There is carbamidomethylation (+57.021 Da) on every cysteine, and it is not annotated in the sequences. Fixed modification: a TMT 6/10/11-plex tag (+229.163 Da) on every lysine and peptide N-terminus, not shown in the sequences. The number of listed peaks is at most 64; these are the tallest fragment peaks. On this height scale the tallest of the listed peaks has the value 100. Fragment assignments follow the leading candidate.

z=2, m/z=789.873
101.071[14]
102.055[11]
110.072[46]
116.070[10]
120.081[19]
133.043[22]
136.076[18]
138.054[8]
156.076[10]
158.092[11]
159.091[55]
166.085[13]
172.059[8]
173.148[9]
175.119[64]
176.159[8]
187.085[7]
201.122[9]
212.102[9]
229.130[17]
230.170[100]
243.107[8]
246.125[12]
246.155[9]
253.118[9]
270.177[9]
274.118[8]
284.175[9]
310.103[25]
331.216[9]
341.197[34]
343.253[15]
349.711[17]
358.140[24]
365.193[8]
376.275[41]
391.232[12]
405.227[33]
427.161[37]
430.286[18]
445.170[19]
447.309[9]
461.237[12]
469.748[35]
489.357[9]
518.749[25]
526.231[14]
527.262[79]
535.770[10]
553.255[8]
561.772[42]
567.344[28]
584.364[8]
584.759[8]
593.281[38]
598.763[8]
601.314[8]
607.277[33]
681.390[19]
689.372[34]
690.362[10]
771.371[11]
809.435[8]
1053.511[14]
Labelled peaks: 166.085 (y1 +F), 253.118 (y2 +S), 526.231 (y4 +CI), 343.253 (b1 +I), 430.286 (b2 +S), 567.344 (b3 +H), 681.390 (b4 +N), 809.435 (b5 +Q), 405.227 (b5++), 469.748 (b6++ +E), 1053.511 (b7 +D), 527.262 (b7++), 607.277 (b8++ +C), 461.237 (b6-NH3++), 518.749 (b7-NH3++), 598.763 (b8-NH3++), 101.071 (immonium Q), 102.055 (immonium E), 110.072 (immonium H), 120.081 (immonium F), 133.043 (immonium C(cam)), 230.170 (whole tag)
Leading candidate: ISHNQEDCISF (almost certain, 99%)
PTMs: only the fixed ones
Elemental formula: C64[13C]4H104N17[15N]O23S
Monoisotopic mass: 1577.7347 Da
Cleavages seen: 10 of 10
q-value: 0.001
Protein: Complement C3 (C3, A0A8C0NYP3)
Precursor neutral mass: 1577.731 Da
Cleavage: one end was not made by the enzyme
Order not shown by the fragments: none

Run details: Sample organism: Canis lupus familiaris. Cerebrospinal fluid proteomes of healthy dogs, dogs with idiopathic epilepsy with or without antiepileptic medication, and dogs with seizures due to structural brain abnormalities were compared. Individual samples were TMT-labelled and multiplexed with a pooled internal standard. Recorded for this sample: material: cerebrospinal fluid. The protease used was trypsin. Spectra from Q Exactive Plus.